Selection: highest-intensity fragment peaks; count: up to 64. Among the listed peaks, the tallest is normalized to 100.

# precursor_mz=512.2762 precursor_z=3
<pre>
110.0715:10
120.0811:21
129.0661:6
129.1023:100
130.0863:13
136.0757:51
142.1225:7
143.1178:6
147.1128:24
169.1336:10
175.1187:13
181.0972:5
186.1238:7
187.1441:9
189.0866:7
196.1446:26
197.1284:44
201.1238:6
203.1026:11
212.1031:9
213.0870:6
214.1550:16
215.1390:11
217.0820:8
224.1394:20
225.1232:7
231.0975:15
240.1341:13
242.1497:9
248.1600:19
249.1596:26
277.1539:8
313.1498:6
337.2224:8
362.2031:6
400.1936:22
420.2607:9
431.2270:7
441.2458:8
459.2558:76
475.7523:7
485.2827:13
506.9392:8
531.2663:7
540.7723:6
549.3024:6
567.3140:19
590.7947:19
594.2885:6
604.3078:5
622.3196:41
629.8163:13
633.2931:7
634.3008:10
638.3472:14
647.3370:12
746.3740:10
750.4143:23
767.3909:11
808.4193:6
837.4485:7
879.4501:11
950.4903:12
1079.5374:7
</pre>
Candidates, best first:
- QLLTEAEKYPNTK - high, 99%
Formula: C68H111N17O23
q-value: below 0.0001
Protein: Kynurenine 3-monooxygenase (KMO, A0A8C4GT33)
Observed mass: 1533.807 Da
Stretches of unproven order: Q1-L2
Peak annotations: y1 147.1128 | y2 248.1600 | y3 362.2031 | y4 459.2558 | y5 622.3196 | y6 750.4143 | y7 879.4501 | y8 950.4903 | y8²⁺ 475.7523 | y9 1079.5374 | y10²⁺ 590.7947 | y11²⁺ 647.3370 | b2 242.1497 | y1-H2O 129.1023 | y1-NH3 130.0863 | y4-H2O 441.2458 | y5-H2O 604.3078 | y7-H2O²⁺ 431.2270 | y9-H2O²⁺ 531.2663 | b2-H2O 224.1394 | b2-NH3 225.1232 | b3-H2O 337.2224 | b5-H2O 567.3140 | b6-H2O 638.3472 | b7-H2O 767.3909 | a2 214.1550 | LT-CO internal 187.1441 | LT-H2O internal 197.1284 | TE-CO internal 203.1026 | PN internal 212.1031 | TE-H2O internal 213.0870 | LT internal 215.1390 | TE internal 231.0975 | PNT internal 313.1498 | imm. Y 136.0757

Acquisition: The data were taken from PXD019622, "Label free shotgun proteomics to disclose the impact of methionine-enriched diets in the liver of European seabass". Species of origin: Dicentrarchus labrax. Sample details: material: liver; time: 85 days of feeding. For digestion, trypsin was used. The mass spectrometer used for acquisition was Q Exactive.